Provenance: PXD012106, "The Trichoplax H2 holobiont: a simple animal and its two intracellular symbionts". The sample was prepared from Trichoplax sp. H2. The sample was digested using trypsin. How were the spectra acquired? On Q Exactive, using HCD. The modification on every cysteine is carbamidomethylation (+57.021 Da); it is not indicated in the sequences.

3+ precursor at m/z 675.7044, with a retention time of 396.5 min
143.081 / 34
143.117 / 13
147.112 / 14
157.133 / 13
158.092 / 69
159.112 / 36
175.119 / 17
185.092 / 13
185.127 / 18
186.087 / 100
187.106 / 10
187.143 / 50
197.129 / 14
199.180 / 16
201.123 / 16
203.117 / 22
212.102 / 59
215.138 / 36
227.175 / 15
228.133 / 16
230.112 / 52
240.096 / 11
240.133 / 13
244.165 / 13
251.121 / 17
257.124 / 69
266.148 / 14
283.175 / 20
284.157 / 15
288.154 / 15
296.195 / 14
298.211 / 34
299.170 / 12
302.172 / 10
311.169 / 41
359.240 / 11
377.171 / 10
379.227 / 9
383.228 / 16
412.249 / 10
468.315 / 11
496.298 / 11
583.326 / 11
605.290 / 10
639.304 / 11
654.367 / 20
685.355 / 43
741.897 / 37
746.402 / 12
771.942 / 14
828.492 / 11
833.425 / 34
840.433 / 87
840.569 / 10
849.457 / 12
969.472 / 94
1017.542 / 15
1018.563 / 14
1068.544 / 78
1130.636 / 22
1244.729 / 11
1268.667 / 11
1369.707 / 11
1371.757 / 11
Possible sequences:
1. AASVTLLTSLVEGEASHLAR, 0.99
Chemical formula: C87H149N25O30 | Error: +0.6 ppm | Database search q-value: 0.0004 | Measured neutral mass: 2024.091 Da
Annotated peaks: b2 143.081, int(LA-CO) 157.133, y1-NH3 158.092, int(SV-CO) 159.112, y1 175.119, int(LA) 185.127, int(SV) 187.106, int(TL-CO) 187.143, int(TL-H2O) 197.129, int(LL-CO) 199.180, int(VT) 201.123, b3-H2O 212.102, int(TL) 215.138, int(LL) 227.175, b3 230.112, int(SVT) 288.154, int(LTS) 302.172, b4-H2O 311.169, y3 359.240, y4 496.298, y5 583.326, y6 654.367, y13^2+ 685.355, y14^2+ 741.897, y8 840.433, y9 969.472, y10 1068.544, y12 1268.667, y13 1369.707